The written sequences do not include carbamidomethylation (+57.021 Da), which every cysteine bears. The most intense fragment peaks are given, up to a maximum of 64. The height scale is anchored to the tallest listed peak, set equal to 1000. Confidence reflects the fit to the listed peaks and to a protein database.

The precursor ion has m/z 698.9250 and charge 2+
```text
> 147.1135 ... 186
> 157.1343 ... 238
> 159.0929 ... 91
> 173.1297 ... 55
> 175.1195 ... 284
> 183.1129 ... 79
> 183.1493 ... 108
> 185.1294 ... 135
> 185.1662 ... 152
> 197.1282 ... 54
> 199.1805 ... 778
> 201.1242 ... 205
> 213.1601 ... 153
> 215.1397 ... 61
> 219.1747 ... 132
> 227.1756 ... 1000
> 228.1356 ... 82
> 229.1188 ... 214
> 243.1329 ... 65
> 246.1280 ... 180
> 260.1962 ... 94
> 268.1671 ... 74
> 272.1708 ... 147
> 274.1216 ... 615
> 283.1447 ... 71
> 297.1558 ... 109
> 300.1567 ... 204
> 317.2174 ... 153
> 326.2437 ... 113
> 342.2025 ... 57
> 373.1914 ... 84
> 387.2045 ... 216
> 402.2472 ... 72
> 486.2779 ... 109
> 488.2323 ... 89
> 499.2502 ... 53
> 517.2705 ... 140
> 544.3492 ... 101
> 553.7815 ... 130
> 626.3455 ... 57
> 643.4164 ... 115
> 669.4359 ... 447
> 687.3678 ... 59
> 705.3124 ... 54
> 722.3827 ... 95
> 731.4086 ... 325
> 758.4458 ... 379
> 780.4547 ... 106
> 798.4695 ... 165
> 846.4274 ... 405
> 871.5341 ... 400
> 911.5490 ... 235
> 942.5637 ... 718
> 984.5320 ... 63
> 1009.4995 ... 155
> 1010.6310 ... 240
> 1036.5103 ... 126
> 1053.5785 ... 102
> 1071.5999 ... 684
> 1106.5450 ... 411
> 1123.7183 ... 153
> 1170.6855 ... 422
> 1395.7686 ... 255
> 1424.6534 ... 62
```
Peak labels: 147.11 is y1 +K; 260.20 is y2 +I; 317.22 is y3 +G; 544.35 is y5 +NI; 643.42 is y6 +V; 758.45 is y7 +D; 871.53 is y8 +L; 942.56 is y9 +A; 1071.60 is y10 +E; 1170.69 is y11 +V; 227.18 is b2 +LL; 326.24 is b3 +V; 1053.58 is y10-H2O; 199.18 is a2; 300.16 is int. VEA; 342.20 is int. LVE
Proposed peptide: LLVEALDVNIGIK - confident, 99%
Modified residues: none | Formula: C64H113N15O19 | Calculated mass: 1395.8337 Da | Precursor mass error: +1.2 ppm | Matched intensity: 42% | Protein: Gamma-butyrobetaine dioxygenase (BBOX1, O75936) | Residues: 53-65 | Protein's organism: Homo sapiens

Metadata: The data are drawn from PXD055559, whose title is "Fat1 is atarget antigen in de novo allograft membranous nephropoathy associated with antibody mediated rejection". Sample organism: Homo sapiens. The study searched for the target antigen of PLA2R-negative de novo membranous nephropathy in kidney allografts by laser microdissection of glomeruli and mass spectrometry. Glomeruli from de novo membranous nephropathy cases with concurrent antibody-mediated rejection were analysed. Sample details: material: kidney allograft glomeruli (laser-microdissected, FFPE). The sample was digested using trypsin. The spectra were recorded on Q Exactive.